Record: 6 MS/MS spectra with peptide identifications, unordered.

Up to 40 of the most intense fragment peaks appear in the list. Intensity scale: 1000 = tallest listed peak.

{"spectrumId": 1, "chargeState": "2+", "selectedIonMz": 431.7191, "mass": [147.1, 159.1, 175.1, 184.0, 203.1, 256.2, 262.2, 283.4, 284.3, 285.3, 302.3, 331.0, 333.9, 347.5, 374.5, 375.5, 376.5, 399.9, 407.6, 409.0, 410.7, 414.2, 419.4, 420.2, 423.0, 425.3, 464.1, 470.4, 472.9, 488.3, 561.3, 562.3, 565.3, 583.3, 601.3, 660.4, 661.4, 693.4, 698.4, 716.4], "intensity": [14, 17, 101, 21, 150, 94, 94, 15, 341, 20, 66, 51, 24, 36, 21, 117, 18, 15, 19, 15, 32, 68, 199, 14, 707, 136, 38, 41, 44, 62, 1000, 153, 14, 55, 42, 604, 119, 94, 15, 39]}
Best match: DSVWLDK
ID confidence: very high
Share of listed intensity explained: 80%
Residues whose order the peaks leave open: none
Ions assigned:
y1+ +K: 147.1
y2+ +D: 262.2
y3+ +L: 375.5
y4+ +W: 561.3
y5+ +V: 660.4
y5++: 331.0
y6++ +S: 374.5
b2+ +DS: 203.1
b3+ +V: 302.3
b4+ +W: 488.3
b5+ +L: 601.3
b6+ +D: 716.4
b3-H2O+: 284.3
b4-H2O+: 470.4
b5-H2O+: 583.3
a2+: 175.1
precursor-H2O++: 423.0
y3+ 13C: 376.5
y4+ 13C: 562.3
y5+ 13C: 661.4

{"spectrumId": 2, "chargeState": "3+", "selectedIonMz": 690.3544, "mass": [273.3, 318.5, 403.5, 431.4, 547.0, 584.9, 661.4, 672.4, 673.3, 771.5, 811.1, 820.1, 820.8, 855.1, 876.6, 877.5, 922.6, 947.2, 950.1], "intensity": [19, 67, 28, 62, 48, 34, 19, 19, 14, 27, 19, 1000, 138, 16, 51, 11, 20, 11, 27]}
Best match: GLFLPGYKPPLTSDC[Methylthio]LSSK
ID confidence: high
Share of listed intensity explained: 79%
Residues whose order the peaks leave open: G1-L2, G6-K19
Ions assigned:
y14++: 771.5
y15++ +P: 820.1
y15+++: 547.0
y16+++ +L: 584.9
y17++ +F: 950.1
b3+ +GLF: 318.5
b4+ +L: 431.4
a4+: 403.5

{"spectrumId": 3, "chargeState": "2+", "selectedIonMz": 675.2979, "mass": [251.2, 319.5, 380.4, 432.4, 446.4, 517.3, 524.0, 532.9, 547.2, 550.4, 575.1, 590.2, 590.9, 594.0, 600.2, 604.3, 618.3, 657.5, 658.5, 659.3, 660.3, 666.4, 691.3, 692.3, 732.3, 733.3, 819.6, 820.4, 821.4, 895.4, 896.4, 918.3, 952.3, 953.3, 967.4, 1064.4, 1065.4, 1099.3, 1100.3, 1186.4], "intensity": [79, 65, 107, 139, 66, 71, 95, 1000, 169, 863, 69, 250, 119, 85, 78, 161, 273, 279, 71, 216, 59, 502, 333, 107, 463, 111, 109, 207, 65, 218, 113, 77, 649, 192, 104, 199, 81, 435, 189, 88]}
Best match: YSFGYNADLGDK
ID confidence: high
Share of listed intensity explained: 57%
Residues whose order the peaks leave open: N6-A7, L9-K12
Ions assigned:
y4+: 432.4
y5+ +D: 547.2
y7+ +NA: 732.3
y8+ +Y: 895.4
y9+ +G: 952.3
y10+ +F: 1099.3
y10++: 550.4
y11++ +S: 594.0
b2+ +YS: 251.2
b8+: 918.3
a5+: 590.2
y6+ or b5+: 618.3
y11+ or b11-NH3+: 1186.4
precursor-H2O++: 666.4
y7+ 13C: 733.3
y8+ 13C: 896.4
y9+ 13C: 953.3
y10+ 13C: 1100.3

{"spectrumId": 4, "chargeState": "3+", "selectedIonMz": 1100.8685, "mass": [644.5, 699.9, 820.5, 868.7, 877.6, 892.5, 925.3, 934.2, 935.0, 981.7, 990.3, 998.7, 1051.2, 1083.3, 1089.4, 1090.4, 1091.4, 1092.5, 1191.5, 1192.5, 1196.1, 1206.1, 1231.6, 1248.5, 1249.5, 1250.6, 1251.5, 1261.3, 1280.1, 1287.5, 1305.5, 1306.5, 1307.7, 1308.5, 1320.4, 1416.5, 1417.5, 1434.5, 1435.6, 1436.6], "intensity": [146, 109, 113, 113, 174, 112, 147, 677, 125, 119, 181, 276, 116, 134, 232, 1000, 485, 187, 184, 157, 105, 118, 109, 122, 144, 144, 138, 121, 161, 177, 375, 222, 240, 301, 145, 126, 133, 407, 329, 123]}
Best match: AFIQEVIC[Methylthio]DKFGLENIEGGTPTC[Methylthio]VSLSPLK
ID confidence: high
Share of listed intensity explained: 64%
Residues whose order the peaks leave open: A1-I7, C8-E14, P21-T22, C23-K30
Ions assigned:
y8+: 892.5
y10+ +PT: 1090.4
y11+ +T: 1191.5
y12+ +G: 1248.5
y13+ +G: 1305.5
y14+ +E: 1434.5
y23++: 1250.6
b14++: 820.5
b15++ +N: 877.6
b16++ +I: 934.2
b17++ +E: 998.7
y12-NH3+: 1231.6
y13-H2O+: 1287.5
y14-H2O+: 1416.5
y14-NH3+: 1417.5
b22-H2O++: 1196.1
y10+ 13C: 1091.4
y11+ 13C: 1192.5
y13+ 13C: 1306.5
y14+ 13C: 1435.6

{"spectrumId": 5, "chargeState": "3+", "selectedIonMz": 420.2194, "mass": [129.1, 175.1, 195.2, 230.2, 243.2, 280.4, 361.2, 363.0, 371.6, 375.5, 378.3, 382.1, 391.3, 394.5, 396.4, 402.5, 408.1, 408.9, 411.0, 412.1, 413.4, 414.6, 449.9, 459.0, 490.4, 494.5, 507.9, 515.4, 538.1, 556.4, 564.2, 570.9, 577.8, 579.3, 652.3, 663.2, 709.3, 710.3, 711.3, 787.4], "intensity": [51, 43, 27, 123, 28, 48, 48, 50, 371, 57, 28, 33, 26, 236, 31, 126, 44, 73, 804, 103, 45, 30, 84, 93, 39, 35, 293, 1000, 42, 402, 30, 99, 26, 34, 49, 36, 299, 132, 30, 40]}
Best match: TQLEVEFHAGK
ID confidence: very high
Share of listed intensity explained: 39%
Residues whose order the peaks leave open: V5-G10
Ions assigned:
y7+: 787.4
y7++: 394.5
y8++ +E: 459.0
y9++ +L: 515.4
y10++ +Q: 579.3
b10++: 556.4
b2+ or y6+++: 230.2
y8-H2O++ or y8-NH3++: 449.9

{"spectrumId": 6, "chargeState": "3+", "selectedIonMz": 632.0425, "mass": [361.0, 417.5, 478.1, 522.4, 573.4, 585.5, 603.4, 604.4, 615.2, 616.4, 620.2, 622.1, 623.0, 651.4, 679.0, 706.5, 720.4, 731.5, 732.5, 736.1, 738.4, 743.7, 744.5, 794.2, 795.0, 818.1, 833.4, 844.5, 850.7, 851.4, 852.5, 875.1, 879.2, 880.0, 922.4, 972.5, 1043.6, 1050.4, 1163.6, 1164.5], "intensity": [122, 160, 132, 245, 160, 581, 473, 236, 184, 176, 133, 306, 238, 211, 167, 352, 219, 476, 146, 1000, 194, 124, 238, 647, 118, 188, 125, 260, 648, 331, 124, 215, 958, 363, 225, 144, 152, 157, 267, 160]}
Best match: HGLTLESLAQLKPVFLK
ID confidence: very high
Share of listed intensity explained: 65%
Residues whose order the peaks leave open: L5-E6, P13-V14, L16-K17
Ions assigned:
y5+: 603.4
y6+ +K: 731.5
y7+ +L: 844.5
y8+ +Q: 972.5
y9+ +A: 1043.6
y11++ +SL: 622.1
y13++ +LE: 743.7
y14++ +T: 794.2
y15++ +L: 850.7
y16++ +G: 879.2
b6+: 651.4
b7+ +S: 738.4
b8+ +L: 851.4
b9+ +A: 922.4
b11+ +QL: 1163.6
b14++ +KPV: 744.5
b15++ +F: 818.1
b7-H2O+: 720.4
b8-H2O+: 833.4
b8-H2O++: 417.5
b11-H2O++: 573.4
y9++ or b5+: 522.4
y5+ 13C: 604.4
y6+ 13C: 732.5
b8+ 13C: 852.5
b11+ 13C: 1164.5

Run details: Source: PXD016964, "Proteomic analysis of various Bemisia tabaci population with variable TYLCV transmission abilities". organism=Bemisia tabaci. Recorded for this sample: material: whole adult insects; medium: cotton seedlings. The protease here was trypsin. Instrument of acquisition: LTQ Orbitrap Velos. MS2 resolution: low (0.5 m/z tolerance).